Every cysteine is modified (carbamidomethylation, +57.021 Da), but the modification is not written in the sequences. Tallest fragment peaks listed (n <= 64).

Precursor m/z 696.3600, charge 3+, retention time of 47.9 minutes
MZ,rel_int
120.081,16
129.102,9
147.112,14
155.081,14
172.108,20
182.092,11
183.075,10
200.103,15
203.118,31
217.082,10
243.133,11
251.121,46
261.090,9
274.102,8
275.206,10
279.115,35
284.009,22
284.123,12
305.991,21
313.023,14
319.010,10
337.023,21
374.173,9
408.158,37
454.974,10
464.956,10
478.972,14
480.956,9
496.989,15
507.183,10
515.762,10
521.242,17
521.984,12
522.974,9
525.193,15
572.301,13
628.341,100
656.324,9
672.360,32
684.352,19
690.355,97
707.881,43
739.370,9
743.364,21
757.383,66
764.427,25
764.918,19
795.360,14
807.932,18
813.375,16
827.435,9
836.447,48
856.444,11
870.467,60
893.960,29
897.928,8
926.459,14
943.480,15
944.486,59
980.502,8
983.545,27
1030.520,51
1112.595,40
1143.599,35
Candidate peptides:
1. QATDGSLASILSSLSHDEKK (99%)
Chemical formula: C87H147N25O34; Calculated monoisotopic mass: 2086.0542 Da; Intensity explained: 43%; Cleavages seen: 15 of 19; Protein match: NADPH oxidase 1 (NOX1, Q9Y5S8); Residues: 131-150
Ions assigned: 129.102 -> y1-H2O | 147.112 -> y1 | 172.108 -> a2 | 182.092 -> b2-H2O | 183.075 -> b2-NH3 | 200.103 -> b2 | 217.082 -> internal TD | 274.102 -> internal TDG | 275.206 -> y2 | 284.123 -> b3-NH3 | 515.762 -> y9^2 | 572.301 -> y10^2 | 656.324 -> y5 | 672.360 -> y12^2 | 690.355 -> p-H2O^3 | 707.881 -> y13^2 | 743.364 -> y6 | 764.427 -> y14^2 | 807.932 -> y15^2 | 813.375 -> b9-H2O | 827.435 -> y16-H2O^2 | 836.447 -> y16^2 | 856.444 -> y7 | 893.960 -> y17^2 | 897.928 -> b18-H2O^2 | 926.459 -> b10-H2O | 943.480 -> y8 | 1030.520 -> y9 | 1143.599 -> y10

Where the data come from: Organism: Homo sapiens. The protease used was trypsin. These are HCD spectra.